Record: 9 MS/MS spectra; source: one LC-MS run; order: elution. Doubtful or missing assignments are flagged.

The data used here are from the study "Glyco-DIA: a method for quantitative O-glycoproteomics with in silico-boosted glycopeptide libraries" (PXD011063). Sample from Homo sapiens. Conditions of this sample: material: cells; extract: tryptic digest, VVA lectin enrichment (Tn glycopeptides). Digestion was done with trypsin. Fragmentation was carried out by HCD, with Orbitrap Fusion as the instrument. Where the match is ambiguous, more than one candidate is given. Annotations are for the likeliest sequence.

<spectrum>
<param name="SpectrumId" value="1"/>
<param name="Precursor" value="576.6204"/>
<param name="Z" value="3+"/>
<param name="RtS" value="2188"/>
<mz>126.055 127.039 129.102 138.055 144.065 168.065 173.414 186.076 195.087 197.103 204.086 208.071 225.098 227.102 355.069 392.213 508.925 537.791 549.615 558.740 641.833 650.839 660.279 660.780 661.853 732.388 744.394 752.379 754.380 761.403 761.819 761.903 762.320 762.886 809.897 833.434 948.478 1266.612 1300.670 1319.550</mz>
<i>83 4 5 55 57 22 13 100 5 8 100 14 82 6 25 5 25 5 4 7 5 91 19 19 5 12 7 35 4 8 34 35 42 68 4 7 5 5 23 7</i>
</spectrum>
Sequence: no confident match
Measured neutral mass: 1726.839 Da

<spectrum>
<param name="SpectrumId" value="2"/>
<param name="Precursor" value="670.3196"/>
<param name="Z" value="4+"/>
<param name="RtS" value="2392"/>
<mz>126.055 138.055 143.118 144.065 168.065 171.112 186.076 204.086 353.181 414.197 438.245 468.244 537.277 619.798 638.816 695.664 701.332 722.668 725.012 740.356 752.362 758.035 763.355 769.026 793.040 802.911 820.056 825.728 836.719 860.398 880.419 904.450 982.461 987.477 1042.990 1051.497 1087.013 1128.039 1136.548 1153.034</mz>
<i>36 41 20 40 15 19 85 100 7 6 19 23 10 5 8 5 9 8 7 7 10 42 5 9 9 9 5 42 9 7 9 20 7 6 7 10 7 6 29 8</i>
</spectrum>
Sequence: not identified
Measured neutral mass: 2677.249 Da

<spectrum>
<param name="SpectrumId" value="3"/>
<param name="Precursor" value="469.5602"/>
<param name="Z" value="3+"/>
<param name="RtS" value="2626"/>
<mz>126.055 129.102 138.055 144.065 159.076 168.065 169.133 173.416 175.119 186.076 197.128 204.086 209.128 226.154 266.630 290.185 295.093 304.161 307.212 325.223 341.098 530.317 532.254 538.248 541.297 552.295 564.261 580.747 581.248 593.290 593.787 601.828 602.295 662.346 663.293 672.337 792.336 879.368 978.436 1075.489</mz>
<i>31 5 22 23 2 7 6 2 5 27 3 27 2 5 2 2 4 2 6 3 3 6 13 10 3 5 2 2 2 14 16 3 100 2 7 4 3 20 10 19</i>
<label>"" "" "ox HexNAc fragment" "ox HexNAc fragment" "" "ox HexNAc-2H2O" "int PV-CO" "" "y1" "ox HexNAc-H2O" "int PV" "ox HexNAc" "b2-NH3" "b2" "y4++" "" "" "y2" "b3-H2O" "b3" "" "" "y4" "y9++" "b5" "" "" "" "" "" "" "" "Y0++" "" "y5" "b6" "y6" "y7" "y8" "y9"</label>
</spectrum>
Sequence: KPVS(O-HexNAc1)EMPMER (very likely)
PTMs: O-linked sugar of composition HexNAc1 on S4; Error: +0.4 ppm; Taxon: Homo sapiens; Measured neutral mass: 1405.659 Da; Order not fixed by the main ion series: P7-M8

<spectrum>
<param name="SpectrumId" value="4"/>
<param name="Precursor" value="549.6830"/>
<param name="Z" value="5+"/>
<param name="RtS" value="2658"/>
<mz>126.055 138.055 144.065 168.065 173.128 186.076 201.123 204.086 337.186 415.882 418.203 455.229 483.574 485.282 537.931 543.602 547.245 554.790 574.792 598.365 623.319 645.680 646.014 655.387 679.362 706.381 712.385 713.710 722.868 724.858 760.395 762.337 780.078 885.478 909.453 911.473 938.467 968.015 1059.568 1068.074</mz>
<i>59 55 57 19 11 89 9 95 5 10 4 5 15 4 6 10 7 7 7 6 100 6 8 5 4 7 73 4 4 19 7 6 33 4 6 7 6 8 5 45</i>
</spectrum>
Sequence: no peptide assigned
Measured neutral mass: 2743.379 Da

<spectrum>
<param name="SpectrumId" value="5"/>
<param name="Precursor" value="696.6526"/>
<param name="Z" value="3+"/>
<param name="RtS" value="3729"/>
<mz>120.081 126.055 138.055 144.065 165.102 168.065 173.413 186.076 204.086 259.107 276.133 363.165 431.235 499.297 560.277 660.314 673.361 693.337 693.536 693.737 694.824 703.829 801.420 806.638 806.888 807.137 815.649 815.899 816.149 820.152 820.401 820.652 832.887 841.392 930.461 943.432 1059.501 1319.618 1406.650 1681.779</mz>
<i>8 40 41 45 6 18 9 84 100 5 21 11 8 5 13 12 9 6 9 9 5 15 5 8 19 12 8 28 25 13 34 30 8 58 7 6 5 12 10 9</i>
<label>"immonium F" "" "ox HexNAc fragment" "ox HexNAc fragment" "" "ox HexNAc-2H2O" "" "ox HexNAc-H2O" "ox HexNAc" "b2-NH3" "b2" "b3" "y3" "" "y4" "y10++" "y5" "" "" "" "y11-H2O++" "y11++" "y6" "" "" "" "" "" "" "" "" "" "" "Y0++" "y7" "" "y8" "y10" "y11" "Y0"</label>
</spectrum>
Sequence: FQS(O-HexNAc2)PYEEQLEQQR (very likely)
PTMs: O-linked sugar of composition HexNAc2 on S3; Error: +1.4 ppm; Taxon: Homo sapiens; Measured neutral mass: 2086.936 Da; Order not fixed by the main ion series: F1-Q2, P4-Y5, Q11-R13

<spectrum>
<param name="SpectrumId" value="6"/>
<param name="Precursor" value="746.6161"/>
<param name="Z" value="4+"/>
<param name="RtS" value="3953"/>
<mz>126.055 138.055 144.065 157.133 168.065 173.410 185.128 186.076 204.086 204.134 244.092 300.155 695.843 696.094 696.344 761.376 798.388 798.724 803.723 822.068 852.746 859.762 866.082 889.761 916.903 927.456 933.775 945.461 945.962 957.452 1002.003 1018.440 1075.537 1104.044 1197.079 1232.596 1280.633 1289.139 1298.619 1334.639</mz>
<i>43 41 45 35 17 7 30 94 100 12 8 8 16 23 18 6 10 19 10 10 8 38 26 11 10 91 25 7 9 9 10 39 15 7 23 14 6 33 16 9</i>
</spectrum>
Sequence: no confident match
Measured neutral mass: 2982.435 Da

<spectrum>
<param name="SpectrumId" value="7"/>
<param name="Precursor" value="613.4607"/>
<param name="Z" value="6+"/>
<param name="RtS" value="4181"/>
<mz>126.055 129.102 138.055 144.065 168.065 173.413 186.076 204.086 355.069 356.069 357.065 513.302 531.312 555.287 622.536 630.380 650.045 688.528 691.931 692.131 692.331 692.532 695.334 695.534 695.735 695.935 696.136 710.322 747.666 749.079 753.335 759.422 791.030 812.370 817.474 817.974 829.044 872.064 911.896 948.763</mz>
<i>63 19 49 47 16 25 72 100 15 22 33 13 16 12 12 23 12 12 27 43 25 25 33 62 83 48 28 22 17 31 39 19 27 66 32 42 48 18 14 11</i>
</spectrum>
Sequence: no peptide assigned
Measured neutral mass: 3674.721 Da

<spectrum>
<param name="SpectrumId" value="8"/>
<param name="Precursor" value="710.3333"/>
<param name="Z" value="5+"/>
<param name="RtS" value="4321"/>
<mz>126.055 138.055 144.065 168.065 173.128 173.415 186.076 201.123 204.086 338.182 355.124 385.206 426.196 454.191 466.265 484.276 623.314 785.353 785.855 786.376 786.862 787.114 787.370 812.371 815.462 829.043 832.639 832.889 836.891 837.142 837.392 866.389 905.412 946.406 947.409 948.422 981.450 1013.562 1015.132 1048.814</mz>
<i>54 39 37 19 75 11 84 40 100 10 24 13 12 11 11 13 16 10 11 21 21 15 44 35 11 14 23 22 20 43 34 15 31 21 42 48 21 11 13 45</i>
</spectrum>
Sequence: no reliable match
Measured neutral mass: 3546.630 Da

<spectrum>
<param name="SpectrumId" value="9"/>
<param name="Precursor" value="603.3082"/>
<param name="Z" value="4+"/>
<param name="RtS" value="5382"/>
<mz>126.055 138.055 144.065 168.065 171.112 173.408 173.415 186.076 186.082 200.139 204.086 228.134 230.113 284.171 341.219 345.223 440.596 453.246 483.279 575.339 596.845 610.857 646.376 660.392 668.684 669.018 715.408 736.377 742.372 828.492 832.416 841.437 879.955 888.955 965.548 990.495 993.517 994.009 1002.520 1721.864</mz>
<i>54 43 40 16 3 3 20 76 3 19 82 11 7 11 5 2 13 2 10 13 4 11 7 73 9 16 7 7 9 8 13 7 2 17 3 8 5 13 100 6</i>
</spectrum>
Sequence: none found
Measured neutral mass: 2409.204 Da